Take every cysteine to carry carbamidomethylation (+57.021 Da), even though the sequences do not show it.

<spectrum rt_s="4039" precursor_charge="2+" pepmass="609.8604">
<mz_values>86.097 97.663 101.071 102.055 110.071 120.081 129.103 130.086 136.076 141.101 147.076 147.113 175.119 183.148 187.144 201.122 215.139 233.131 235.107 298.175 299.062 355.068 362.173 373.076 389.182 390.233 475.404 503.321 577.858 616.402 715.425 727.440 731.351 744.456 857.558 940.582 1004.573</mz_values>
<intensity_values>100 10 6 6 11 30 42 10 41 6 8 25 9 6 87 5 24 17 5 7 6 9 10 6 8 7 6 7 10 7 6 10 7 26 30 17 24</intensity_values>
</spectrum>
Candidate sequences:
- TLM[+15.9949]IQLLSGVK (0.99)
Chemical formula: C54H99N13O16S
Calculated mass: 1217.7053 Da
Precursor error: +0.7 ppm
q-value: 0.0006
Measured neutral mass: 1217.706 Da
Residues the ladder does not order: T1-L2, S8-V10
Peak identities: 86.10 immonium L/I | 101.07 immonium Q | 129.10 y1-H2O | 130.09 y1-NH3 | 147.11 y1 | 187.14 a2 | 201.12 int. LS | 215.14 b2 | 298.18 b3-CH4SO | 362.17 b3 | 389.18 int. M[+15.9949]IQ | 390.23 y4 | 503.32 y5 | 577.86 p-CH4SO++ | 616.40 y6 | 727.44 y7-NH3 | 744.46 y7 | 940.58 y9-CH4SO | 1004.57 y9

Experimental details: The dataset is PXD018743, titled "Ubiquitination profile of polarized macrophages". Taxon: Mus musculus. Proteins were proteolysed with trypsin. Instrument: Q Exactive; fragmentation: HCD.